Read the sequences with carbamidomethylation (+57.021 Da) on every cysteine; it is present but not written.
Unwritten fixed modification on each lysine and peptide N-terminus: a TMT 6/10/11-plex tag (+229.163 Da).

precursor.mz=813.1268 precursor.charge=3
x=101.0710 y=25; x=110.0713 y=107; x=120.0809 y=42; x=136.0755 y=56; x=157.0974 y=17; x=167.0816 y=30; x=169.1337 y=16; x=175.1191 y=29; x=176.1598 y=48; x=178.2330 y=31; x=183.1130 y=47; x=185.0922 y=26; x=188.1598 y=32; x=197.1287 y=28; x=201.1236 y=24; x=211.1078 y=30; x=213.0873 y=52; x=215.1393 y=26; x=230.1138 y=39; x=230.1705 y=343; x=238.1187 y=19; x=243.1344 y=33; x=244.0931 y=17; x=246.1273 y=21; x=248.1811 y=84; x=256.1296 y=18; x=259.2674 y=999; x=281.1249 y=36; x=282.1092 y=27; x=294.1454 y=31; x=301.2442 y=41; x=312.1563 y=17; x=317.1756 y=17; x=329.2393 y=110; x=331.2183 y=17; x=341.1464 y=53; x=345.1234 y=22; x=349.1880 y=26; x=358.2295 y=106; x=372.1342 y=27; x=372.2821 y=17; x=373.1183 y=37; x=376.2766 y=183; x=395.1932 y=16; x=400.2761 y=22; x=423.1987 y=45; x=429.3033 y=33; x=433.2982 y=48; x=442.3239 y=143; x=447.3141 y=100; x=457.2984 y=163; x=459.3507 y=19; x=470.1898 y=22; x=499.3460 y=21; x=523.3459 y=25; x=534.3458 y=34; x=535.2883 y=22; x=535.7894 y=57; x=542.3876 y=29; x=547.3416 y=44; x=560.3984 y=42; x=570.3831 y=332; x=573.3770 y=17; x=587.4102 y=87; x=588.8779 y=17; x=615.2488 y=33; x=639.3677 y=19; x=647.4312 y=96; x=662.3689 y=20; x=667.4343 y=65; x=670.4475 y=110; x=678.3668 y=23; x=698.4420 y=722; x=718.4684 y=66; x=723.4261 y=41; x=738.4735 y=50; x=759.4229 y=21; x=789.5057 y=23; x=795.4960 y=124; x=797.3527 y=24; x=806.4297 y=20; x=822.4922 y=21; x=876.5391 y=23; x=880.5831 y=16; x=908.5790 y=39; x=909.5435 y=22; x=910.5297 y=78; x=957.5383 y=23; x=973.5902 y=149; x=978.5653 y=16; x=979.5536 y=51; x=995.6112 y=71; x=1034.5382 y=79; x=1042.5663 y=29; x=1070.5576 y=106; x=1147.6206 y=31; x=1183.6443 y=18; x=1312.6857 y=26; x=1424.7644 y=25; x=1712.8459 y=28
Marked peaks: {"101.0710": "Q immonium", "230.1138": "internal SAA", "230.1705": "tag ion", "238.1187": "internal PSA-H2O", "256.1296": "internal PSA", "341.1464": "internal PDQ", "358.2295": "b1", "376.2766": "y1", "429.3033": "a2", "447.3141": "y2", "457.2984": "b2", "470.1898": "internal PDQE", "542.3876": "y3-H2O", "560.3984": "y3", "647.4312": "y4", "667.4343": "b4", "718.4684": "y5", "738.4735": "b5", "789.5057": "y6", "795.4960": "b6", "876.5391": "y7", "880.5831": "a7", "908.5790": "b7", "973.5902": "y8", "995.6112": "b8", "1424.7644": "y12-H2O"}
Candidate: QVPIAGLSPDQEPSAASLAK [0.98]
PTMs: only the fixed ones
Formula: C102[13C]8H183N25[15N]2O34
Calculated mass: 2436.3630 Da
Precursor error: -1.8 ppm
Matched intensity: 29%
Protein's organism: Bacillus subtilis
Precursor neutral mass: 2436.359 Da

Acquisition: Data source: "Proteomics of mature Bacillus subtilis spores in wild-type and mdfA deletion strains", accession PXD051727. The sample was prepared from Bacillus subtilis PY79. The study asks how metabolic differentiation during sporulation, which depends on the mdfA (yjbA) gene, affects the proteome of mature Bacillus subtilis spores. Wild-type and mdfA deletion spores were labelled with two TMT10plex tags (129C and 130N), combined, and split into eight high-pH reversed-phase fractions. Sample conditions: strain: PY79; material: mature spores; extract: high pH reversed-phase peptide fraction; fraction: 4. Cleaved with trypsin. Mass spectrometer used: Orbitrap Fusion.